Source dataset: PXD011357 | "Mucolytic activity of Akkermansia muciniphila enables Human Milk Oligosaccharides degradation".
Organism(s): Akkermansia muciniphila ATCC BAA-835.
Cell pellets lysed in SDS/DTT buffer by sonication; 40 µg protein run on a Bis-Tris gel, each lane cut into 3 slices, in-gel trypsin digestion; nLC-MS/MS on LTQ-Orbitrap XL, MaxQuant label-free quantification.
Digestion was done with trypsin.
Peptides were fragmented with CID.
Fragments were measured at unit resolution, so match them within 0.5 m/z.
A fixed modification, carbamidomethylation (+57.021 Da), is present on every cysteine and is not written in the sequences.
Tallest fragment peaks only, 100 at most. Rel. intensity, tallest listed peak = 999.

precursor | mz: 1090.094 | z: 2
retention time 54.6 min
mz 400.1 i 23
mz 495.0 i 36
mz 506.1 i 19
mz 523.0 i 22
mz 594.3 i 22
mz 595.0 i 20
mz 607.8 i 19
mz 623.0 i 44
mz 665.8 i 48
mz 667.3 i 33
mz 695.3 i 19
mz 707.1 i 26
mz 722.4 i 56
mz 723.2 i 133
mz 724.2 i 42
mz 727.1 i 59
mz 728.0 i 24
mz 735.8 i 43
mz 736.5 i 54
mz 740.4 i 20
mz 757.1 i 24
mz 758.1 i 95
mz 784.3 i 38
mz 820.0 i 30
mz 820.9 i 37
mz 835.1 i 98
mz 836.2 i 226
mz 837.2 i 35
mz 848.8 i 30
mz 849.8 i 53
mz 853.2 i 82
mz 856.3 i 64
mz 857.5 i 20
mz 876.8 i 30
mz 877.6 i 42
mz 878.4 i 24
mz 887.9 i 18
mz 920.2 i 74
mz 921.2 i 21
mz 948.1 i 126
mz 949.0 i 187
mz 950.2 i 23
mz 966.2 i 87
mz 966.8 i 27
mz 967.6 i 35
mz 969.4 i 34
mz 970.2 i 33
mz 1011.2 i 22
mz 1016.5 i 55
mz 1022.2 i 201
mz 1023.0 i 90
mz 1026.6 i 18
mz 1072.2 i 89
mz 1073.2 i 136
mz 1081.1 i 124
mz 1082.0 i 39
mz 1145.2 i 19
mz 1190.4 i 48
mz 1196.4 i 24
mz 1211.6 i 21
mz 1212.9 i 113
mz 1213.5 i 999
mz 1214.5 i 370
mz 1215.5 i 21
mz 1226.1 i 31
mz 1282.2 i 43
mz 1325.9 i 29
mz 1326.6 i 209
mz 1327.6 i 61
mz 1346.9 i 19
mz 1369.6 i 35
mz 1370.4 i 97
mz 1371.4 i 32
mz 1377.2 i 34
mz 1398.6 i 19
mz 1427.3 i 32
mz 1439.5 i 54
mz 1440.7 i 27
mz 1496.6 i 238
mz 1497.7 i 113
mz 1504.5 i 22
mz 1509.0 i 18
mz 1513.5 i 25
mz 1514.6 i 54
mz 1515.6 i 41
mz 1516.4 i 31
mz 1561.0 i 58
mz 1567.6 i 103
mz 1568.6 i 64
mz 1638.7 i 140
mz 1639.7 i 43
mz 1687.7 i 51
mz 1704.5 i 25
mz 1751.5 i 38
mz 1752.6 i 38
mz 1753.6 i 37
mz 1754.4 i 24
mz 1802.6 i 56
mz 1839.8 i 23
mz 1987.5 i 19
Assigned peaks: 727.1 y6; 856.3 y7; 969.4 y8; 1213.5 y10; 1326.6 y11; 1439.5 y12; 1496.6 y13; 1567.6 y14; 784.3 y14++; 1638.7 y15; 820.0 y15++; 740.4 b8; 853.2 b9; 966.2 b10; 1196.4 y10-NH3; 523.0 b5-H2O; 594.3 b6-H2O; 722.4 b8-H2O; 723.2 b8-NH3; 836.2 b9-NH3; 1687.7 b16-NH3; 400.1 a4; 1081.1 parent-H2O++; 724.2 b8-NH3 isotope; 728.0 y6 isotope; 837.2 b9-NH3 isotope; 857.5 y7 isotope; 1214.5 y10 isotope; 1327.6 y11 isotope; 1497.7 y13 isotope; 1568.6 y14 isotope; 1639.7 y15 isotope
Ranking: {"QLVSIAAGLIPFLEHDDANR": 0.90}
Mods: none; Calculated mass: 2178.1433 Da; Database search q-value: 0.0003; From protein: DNA-directed RNA polymerase subunit beta (rpoB, B2UQY2); Order taken from the database: Q1-I5, P11-F12, H15-R20